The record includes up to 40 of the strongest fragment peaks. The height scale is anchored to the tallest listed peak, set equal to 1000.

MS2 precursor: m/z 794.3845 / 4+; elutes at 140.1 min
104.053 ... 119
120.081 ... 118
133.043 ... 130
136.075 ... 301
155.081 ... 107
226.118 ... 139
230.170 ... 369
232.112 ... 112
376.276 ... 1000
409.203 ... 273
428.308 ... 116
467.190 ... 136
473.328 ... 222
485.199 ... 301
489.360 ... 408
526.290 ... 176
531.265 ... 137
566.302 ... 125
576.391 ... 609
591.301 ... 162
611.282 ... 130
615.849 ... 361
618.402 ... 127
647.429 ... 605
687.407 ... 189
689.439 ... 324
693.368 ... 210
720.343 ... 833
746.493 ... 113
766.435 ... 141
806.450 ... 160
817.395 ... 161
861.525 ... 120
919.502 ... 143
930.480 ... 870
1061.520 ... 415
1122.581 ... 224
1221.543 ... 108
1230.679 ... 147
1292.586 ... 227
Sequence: (tmt)-MTEEPLMC(cam)AYC(cam)VTEPGAGSDVASIK(tmt) [confident, 99%]
Modified residues: a TMT 6/10/11-plex tag on the N-terminus, carbamidomethylation on C8, carbamidomethylation on C11 and a TMT 6/10/11-plex tag on K25
Error: -2.2 ppm
Observed mass: 3173.509 Da
Order not shown by the fragments: M1-E3, Y10-E14, P15-S19
Fragment annotation: M immonium (104.053), C(cam) immonium (133.043), Y immonium (136.075), int(PG) (155.081), int(PGA) (226.118), cleaved tag (230.170), y1 (376.276), int(PGAGSD) (485.199), y2 (489.360), y3 (576.391), b3 (591.301), y11^2 (615.849), y4 (647.429), b4 (720.343), y5 (746.493), b5 (817.395), y6 (861.525), b6 (930.480), b7 (1061.520), b8 (1221.543), y11 (1230.679), b9 (1292.586)

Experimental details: Organism(s): Felis catus. Conditions of this sample: material: kidney medulla. Proteins were proteolysed with trypsin. The instrument was Orbitrap Fusion Lumos.